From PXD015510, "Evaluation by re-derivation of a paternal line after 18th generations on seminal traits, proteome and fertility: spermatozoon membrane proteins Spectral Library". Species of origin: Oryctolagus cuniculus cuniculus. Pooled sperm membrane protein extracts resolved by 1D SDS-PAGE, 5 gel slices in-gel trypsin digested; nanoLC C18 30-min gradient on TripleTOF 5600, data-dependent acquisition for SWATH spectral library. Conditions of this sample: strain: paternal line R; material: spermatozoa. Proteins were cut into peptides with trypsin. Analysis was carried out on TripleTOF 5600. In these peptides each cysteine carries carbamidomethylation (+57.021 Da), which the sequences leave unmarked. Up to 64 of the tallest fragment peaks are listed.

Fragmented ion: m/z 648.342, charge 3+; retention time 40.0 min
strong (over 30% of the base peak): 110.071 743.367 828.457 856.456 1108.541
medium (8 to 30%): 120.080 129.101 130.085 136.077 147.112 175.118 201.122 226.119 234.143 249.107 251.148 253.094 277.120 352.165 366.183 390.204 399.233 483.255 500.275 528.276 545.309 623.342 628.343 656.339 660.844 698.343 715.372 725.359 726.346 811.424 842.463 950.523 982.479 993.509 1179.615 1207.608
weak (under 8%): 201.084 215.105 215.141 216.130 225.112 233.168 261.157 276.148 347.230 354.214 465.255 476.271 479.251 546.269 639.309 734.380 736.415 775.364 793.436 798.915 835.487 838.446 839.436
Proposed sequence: RLEEQSLHDVLFELSK
Confidence: confident
Mods: none
Elemental formula: C86H139N23O28
Calculated mass: 1942.0160 Da
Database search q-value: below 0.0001
Protein match: Phospholipid-transporting ATPase (ATP11A, A0A5F9D9P4)
Measured neutral mass: 1942.004 Da
Residues the ladder does not order: R1-E3
Peak annotations: 1108.541 b9, 828.457 a7, 856.456 b7, 743.367 b6, 110.071 Imm-H, 234.143 y2, 1207.608 b10, 120.080 Imm-F, 528.276 b4, 253.094 int(HD), 656.339 b5, 715.372 a6, 129.101 y1-H2O, 399.233 b3, 725.359 b6-H2O, 147.112 y1, 201.122 int(SL), 993.509 b8, 660.844 b11 2+, 726.346 b6-NH3, 950.523 y8, 390.204 int(LFE), 628.343 a5, 251.148 int(LH), 1179.615 a10, 277.120 int(FE), 130.085 y1-NH3, 623.342 y5, 546.269 b9-NH3 2+, 347.230 y3, 839.436 b7-NH3, 476.271 y4, 216.130 y2-H2O, 639.309 b5-NH3, 835.487 y7, 261.157 int(LF), 838.446 b7-H2O, 736.415 y6, 798.915 b13 2+, 734.380 b12 2+